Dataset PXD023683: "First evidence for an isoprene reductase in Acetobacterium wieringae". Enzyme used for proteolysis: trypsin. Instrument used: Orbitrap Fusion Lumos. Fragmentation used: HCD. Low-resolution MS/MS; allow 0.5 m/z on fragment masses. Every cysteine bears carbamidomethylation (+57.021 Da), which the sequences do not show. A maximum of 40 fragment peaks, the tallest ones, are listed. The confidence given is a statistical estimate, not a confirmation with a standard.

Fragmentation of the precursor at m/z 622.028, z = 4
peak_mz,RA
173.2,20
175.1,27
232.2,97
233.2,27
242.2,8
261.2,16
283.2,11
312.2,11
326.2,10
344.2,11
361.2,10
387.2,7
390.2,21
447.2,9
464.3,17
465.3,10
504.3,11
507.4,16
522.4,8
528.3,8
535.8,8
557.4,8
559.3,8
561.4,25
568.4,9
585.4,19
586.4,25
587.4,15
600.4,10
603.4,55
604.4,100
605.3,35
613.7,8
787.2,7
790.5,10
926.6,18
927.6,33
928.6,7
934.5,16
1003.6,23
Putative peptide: SLAYIDHNMLQEGPENMDDHR (prob. 0.90)
Mods: none; Calculated monoisotopic mass: 2484.0798 Da; Matched intensity: 12%; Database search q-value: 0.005; Observed mass: 2484.083 Da; Order not fixed by the main ion series: S1-Q11, P14-E15, N16-D19
Fragment ions: y1 at 175.1; a2 at 173.2; y8^2+ at 507.4; y2 at 312.2; y10^2+ at 600.4; y9^2+ at 535.8; y6 at 787.2